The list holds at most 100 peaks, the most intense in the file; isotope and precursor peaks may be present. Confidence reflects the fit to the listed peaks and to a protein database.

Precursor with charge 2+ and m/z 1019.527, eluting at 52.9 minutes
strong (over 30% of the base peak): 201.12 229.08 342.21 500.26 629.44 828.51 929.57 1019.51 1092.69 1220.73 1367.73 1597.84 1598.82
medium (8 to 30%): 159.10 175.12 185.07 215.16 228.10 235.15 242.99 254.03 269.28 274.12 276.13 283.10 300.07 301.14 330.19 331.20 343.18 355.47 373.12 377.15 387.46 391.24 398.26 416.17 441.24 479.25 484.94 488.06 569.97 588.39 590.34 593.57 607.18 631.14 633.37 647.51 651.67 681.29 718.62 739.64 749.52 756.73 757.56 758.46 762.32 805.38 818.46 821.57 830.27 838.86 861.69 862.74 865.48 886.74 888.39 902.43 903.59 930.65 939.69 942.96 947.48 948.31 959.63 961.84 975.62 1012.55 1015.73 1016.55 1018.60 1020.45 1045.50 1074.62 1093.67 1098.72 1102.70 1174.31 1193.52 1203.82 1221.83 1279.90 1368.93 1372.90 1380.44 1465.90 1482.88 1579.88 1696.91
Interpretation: DILVDDFQYTAQELLVR
Estimated probability: 99%
Modified residues: none; Chemical formula: C92H144N22O30; Calculated monoisotopic mass: 2037.0419 Da; Intensity explained: 49%; From protein: DUF1573 domain-containing protein (Ccel_0339, B8I5Q8); Residues: 3-19; Taxon: Ruminiclostridium cellulolyticum; Residues the ladder does not order: D1-I2
Matched peaks:
y1	175.12
y2	274.12
y4	500.26
y5	629.44
y6	757.56
y7	828.51
y8	929.57
y9	1092.69
y10	1220.73
y11	1367.73
y12	1482.88
y13	1597.84
y14	1696.91
b2	229.08
b3	342.21
b4	441.24
b7	818.46
y9-H2O	1074.62
b10-NH3	1193.52
a2	201.12
y6 M+1	758.46
y8 M+1	930.65
y9 M+1	1093.67
y10 M+1	1221.83
y13 M+1	1598.82

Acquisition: The sample: organism: Ruminiclostridium cellulolyticum + Desulfovibrio vulgaris + Methanospirillum hungatei + Methanosaeta concilii; strain: H10 + Hildenborough + JF-1 + GP6; material: cells (quad-culture cell pellet); medium: modified VM medium with 10 g/L cellulose. Enzymatic digestion was performed using trypsin. Run on LTQ Orbitrap Elite, fragmented with HCD. Low-resolution MS/MS; allow 0.5 m/z on fragment masses.